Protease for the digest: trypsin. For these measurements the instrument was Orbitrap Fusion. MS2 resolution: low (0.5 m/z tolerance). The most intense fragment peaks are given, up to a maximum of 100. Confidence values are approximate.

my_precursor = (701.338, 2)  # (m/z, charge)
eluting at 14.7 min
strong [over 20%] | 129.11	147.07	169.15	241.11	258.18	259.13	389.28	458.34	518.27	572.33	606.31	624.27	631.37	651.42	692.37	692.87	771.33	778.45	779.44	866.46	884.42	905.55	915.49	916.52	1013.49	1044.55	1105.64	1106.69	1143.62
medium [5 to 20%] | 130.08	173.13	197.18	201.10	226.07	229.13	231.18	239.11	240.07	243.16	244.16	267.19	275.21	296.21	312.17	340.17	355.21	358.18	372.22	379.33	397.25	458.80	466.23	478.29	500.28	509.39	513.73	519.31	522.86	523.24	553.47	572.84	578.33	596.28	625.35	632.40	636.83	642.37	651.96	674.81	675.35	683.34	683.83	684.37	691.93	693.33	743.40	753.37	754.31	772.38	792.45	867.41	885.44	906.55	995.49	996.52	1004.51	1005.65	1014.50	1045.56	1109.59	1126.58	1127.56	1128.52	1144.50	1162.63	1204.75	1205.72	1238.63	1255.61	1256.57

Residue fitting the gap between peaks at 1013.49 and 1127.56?
Peak-to-peak difference 114.07; matches asparagine (N), residue mass 114.04.

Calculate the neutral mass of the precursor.
With 1.00728 as the proton mass, (m/z − 1.00728) × 2 = 1400.661 Da.

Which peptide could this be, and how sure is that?
EEVEHFIENQK
Estimated probability: 99%
Next best: none close

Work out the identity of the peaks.
147.07 y1, 275.21 y2, 389.28 y3, 518.27 y4, 631.37 y5, 778.45 y6, 915.49 y7, 458.34 y7^2, 1044.55 y8, 522.86 y8^2, 1143.62 y9, 572.33 y9^2, 636.83 y10^2, 259.13 b2, 358.18 b3, 624.27 b5, 771.33 b6, 884.42 b7, 1013.49 b8, 1127.56 b9, 1255.61 b10, 129.11 y1-H2O, 258.18 y2-NH3, 372.22 y3-NH3, 500.28 y4-H2O, 513.73 y8-H2O^2, 1126.58 y9-NH3, 241.11 b2-H2O, 340.17 b3-H2O, 606.31 b5-H2O, 753.37 b6-H2O, 866.46 b7-H2O, 995.49 b8-H2O, 1109.59 b9-H2O, 1238.63 b10-NH3, 231.18 a2, 692.37 precursor-H2O^2, 519.31 y4 iso1, 625.35 b5 iso1, 632.40 y5 iso1, 772.38 b6 iso1, 779.44 y6 iso1, 867.41 b7-H2O iso1, 885.44 b7 iso1, 916.52 y7 iso1, 996.52 b8-H2O iso1, 1014.50 b8 iso1, 1045.56 y8 iso1, 1128.52 b9 iso1, 1144.50 y9 iso1, 1256.57 b10 iso1

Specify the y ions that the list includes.
y1, y2, y3, y4, y5, y6, y7, y8, y9 and y10.

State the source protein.
Transcription factor E (tfe, A9A625), residues 85 to 95.